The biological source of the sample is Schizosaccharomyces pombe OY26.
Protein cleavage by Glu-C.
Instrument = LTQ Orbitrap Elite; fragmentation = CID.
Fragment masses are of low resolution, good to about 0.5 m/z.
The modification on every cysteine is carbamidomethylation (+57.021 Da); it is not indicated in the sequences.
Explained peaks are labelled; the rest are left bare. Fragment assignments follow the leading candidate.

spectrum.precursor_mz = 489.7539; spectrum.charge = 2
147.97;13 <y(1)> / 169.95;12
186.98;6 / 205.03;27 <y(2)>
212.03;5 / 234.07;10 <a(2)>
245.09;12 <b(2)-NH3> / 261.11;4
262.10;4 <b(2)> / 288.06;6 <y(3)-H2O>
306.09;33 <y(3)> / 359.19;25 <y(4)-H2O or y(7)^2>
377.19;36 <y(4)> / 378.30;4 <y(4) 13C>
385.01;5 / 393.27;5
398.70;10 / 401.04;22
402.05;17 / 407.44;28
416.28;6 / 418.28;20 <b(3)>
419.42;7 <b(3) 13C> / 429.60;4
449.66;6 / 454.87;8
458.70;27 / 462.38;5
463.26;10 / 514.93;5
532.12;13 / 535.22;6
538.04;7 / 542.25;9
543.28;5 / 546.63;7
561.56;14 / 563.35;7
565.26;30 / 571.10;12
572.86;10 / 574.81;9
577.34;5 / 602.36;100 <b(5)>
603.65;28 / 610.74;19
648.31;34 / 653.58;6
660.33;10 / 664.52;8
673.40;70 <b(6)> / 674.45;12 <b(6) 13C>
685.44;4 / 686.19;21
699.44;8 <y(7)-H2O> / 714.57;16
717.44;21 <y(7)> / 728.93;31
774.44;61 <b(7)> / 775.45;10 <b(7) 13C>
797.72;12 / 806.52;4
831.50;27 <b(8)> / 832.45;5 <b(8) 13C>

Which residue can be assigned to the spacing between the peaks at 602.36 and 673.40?
Gap: 71.04 | Match: alanine (A) | Residue mass: 71.04

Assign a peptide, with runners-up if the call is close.
1) NFRALATGE - 0.99

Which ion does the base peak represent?
m/z 602.36 is due to b(5), that is, the first 5 residues (NFRAL), charge 1+.

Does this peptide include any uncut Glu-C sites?
Zero missed sites.

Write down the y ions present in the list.
y1, y2, y3, y4 and y7.

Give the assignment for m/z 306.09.
The ion observed at m/z 306.09 is y(3). It represents the last 3 residues (TGE), charge 1+.